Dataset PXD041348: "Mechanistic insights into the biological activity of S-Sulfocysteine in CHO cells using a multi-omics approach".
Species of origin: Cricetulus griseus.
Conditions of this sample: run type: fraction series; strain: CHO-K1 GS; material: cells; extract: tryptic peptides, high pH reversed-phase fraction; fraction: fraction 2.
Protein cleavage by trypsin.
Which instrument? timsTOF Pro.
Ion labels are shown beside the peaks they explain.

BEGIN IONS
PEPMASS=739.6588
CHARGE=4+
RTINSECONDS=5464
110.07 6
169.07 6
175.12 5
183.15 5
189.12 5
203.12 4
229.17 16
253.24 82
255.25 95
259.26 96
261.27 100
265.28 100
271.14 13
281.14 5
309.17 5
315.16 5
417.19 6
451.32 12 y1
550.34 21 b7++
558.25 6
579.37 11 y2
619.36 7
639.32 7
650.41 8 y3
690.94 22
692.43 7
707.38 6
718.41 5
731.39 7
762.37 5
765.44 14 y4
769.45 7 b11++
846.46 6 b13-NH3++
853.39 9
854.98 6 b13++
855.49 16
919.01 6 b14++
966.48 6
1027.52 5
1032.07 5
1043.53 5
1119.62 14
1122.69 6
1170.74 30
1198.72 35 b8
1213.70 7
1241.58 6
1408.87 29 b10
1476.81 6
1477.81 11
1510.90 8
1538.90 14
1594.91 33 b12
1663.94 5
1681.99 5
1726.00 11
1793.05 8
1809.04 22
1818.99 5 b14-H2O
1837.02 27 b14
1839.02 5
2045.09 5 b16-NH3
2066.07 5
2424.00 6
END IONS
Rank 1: [TMTpro]-TVNVRPQVPLEGNQPQEDAQK[TMTpro], very strong, 99%
Formula: C115[13C]14H213N33[15N]4O41 | Theoretical neutral mass: 2954.6071 Da | Matched intensity: 21% | Bond coverage: 11 of 20 | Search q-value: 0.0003 | Precursor neutral mass: 2954.606 Da